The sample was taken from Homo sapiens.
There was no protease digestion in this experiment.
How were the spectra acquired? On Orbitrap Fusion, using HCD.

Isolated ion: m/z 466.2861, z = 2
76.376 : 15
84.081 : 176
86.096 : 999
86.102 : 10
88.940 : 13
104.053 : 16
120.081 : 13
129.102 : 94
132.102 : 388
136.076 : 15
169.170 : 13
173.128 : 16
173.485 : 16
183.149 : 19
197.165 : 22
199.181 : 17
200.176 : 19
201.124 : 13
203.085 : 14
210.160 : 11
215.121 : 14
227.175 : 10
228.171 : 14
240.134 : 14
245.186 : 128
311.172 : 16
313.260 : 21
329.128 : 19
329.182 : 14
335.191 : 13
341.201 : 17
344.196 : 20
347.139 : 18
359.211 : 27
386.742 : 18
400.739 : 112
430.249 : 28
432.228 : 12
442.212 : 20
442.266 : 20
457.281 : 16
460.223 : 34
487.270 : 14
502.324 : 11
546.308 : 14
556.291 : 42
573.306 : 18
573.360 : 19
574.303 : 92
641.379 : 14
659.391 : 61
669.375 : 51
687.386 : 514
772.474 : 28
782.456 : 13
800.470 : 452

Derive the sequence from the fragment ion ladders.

Since the precursor at m/z 466.2861 has charge 2+, its neutral mass is 930.558 Da.

The y series goes from the C-terminus, and its starting value is water plus a proton (19.018):
y1 132.102: +113.084 = L/I
y2 245.186: +113.084 = L/I
y 502.324: +257.138 = a gap that may be E + K, or R + T (this step gives no order)
y 573.360: +71.036 = A
MH+ - last y ion: 358.20 = residues left unassigned

We read the b series from the N-terminus, starting from a proton (1.007):
b2 228.171: +227.164 = a gap that may be K + V (this step gives no order)
b3 359.211: +131.040 = M
b4 430.249: +71.038 = A
b5 487.270: +57.021 = G
b6 574.303: +87.033 = S
b7 687.386: +113.083 = L/I
b8 800.470: +113.084 = L/I
From the end of the b ladder to the whole peptide (MH+, less water): 113.08 = L/I

Reading, N- to C-terminus: <gap 227.164>MAGSLLL (unresolved stretches are given as masses). L is written for L/I.

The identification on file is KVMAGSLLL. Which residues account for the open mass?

KV accounts for the 227.164 gap (calc. 227.163).
Peptide mass: 930.557 Da (calculated).

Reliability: 0.99
Fragment matches: immonium L/I = 86.096; b7 = 687.386; b8 = 800.470; y1 = 132.102; immonium K-17 = 84.081; y2 = 245.186; b8(2+) = 400.739; b6 = 574.303; a7 = 659.391; b7-18 = 669.375; b6-18 = 556.291; a8 = 772.474; b4 = 430.249; b3 = 359.211; b7(2+) = 344.196; a2 = 200.176; y6 = 573.360; int. MAGS = 347.139; b3-18 = 341.201; parent-18(2+) = 457.281; int. SL-28 = 173.128; immonium M = 104.053; b2 = 228.171; int. AGSL = 329.182; int. MA = 203.085; a6 = 546.308; b5 = 487.270; b7-18(2+) = 335.191; b8-18 = 782.456; int. SL = 201.124; y5 = 502.324; b2-18 = 210.160; y2-18 = 227.175